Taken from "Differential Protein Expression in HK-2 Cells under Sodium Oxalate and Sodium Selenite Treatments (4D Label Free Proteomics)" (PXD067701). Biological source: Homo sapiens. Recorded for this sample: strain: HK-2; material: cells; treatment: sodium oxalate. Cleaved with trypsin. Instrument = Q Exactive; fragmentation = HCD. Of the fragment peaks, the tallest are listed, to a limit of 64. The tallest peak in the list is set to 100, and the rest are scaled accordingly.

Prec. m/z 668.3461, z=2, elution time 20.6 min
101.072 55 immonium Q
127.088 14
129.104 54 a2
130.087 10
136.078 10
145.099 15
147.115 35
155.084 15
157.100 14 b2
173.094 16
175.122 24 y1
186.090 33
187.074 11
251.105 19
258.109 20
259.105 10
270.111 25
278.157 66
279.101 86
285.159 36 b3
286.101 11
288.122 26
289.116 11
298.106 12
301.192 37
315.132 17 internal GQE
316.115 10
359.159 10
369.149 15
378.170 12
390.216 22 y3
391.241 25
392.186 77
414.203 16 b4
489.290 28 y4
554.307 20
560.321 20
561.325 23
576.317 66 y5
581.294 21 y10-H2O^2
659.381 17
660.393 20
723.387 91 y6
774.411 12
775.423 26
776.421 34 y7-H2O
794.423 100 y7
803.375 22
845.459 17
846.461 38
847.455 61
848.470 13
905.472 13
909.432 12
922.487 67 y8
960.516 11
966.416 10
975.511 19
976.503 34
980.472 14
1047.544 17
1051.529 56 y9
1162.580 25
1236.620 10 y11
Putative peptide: VGQEQAFSVNTR
Estimated confidence: confident
Other candidates: none
Modifications: none; Formula: C56H90N18O20; Matched intensity: 40%; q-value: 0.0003; Taxon: Homo sapiens; Precursor neutral mass: 1334.678 Da